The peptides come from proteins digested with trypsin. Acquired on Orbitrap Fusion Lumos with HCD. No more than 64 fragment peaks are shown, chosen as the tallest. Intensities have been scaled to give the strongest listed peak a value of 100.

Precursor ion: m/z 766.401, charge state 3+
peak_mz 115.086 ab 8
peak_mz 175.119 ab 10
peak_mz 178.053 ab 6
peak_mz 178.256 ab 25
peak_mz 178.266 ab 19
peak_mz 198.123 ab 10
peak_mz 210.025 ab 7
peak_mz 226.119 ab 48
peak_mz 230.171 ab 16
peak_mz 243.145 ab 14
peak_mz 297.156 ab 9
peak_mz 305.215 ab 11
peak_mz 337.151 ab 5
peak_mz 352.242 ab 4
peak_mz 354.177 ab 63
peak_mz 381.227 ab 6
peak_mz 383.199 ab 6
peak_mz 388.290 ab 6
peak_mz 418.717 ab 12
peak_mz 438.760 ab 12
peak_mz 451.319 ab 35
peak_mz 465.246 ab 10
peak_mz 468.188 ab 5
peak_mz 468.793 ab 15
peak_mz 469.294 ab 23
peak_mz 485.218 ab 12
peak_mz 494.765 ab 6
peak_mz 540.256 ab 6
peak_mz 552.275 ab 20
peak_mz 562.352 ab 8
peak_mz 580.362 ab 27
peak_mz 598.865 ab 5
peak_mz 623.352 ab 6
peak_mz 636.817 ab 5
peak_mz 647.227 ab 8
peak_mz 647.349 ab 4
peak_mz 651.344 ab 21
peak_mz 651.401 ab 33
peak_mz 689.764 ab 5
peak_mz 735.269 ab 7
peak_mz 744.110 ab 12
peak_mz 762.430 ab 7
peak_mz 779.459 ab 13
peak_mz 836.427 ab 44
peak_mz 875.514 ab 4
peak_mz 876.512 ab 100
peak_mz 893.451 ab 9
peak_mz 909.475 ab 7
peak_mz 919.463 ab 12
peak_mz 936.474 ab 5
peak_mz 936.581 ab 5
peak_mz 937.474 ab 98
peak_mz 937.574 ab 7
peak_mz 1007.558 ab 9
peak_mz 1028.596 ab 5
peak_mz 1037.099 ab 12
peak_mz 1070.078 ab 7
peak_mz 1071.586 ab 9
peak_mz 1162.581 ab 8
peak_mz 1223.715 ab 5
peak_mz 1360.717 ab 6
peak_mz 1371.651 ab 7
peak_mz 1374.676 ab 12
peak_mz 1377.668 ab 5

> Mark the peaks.
198.123: int PQ-CO | 226.119: int PQ | 297.156: int PQA | 305.215: whole tag | 354.177: int PQQ | 381.227: y4-H2O++ | 438.760: y5++ | 451.319: y1+ | 465.246: b1+ | 485.218: int PQQM | 552.275: b2+ | 562.352: y2-H2O+ | 580.362: y2+ | 623.352: a3+ | 651.344: b3+ | 651.401: y3+ | 762.430: y4-NH3+ | 779.459: y4+ | 836.427: b5+ | 876.512: y5+ | 909.475: a6+ | 919.463: b6-H2O+ | 937.474: b6+ | 1007.558: y6+ | 1162.581: b8+ | 1360.717: y9+

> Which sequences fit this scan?
(+304.21)-C(+57.02)SVNATPQQMPQAEK(+304.21) (0.99)

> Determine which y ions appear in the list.
y1, y2, y3, y4, y5, y6 and y9.

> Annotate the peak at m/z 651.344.
That's b3+ at m/z 651.344, in other words the first 3 residues (CSV), charge 1+.

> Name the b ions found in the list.
b1, b2, b3, b5, b6 and b8.